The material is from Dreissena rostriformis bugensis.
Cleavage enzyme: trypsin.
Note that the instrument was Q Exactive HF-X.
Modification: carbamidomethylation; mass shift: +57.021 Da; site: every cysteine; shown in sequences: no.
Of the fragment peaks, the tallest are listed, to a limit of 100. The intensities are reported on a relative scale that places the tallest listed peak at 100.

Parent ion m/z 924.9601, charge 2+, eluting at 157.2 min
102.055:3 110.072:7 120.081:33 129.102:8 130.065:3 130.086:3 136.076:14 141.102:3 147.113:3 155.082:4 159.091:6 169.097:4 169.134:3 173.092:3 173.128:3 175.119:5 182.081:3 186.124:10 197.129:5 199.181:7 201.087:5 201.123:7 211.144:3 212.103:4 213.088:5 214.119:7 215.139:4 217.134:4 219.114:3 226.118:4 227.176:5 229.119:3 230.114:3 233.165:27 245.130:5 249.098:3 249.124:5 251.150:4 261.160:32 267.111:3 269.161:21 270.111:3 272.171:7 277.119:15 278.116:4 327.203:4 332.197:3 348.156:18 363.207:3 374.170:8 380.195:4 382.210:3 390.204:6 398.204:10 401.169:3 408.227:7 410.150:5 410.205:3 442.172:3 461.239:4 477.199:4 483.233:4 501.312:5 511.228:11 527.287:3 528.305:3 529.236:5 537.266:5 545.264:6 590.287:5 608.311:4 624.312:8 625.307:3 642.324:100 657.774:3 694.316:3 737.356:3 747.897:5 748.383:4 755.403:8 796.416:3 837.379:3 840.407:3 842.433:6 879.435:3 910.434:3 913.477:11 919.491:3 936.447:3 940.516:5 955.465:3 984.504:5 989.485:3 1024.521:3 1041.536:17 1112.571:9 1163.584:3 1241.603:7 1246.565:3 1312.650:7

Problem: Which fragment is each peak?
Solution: {"y2 +HL": 269.161, "y3 +E": 398.204, "y4 +F": 545.264, "y5 +P": 642.324, "y6 +I": 755.403, "y7 +S": 842.433, "y8 +A": 913.477, "y9 +A": 984.504, "y10 +G": 1041.536, "y11 +A": 1112.571, "y12 +E": 1241.603, "y13 +A": 1312.650, "b2 +FL": 261.160, "b3 +F": 408.227, "b4 +E": 537.266, "b5 +A": 608.311, "b6 +E": 737.356, "b9 +AGA": 936.447, "y2-18": 251.150, "y3-18": 380.195, "y5-18": 624.312, "b5-18": 590.287, "b10-18": 989.485, "a2": 233.165, "int. EA-28": 173.092, "int. SI-28": 173.128, "int. EA": 201.087, "int. SI": 201.123, "int. IP": 211.144, "int. AAS-18": 212.103, "int. PF-28": 217.134, "int. AAS": 230.114, "int. PF": 245.130, "int. FE-28": 249.124, "int. FE": 277.119, "int. FEA": 348.156, "int. PFE": 374.170, "int. LFE": 390.204, "int. EAEA": 401.169, "int. LFEA": 461.239, "int. FEAE": 477.199, "int. PFEH": 511.228, "imm E": 102.055, "imm H": 110.072, "imm F": 120.081}

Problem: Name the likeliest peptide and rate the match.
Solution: FLFEAEAGAASIPFEHL
Estimated confidence: 99%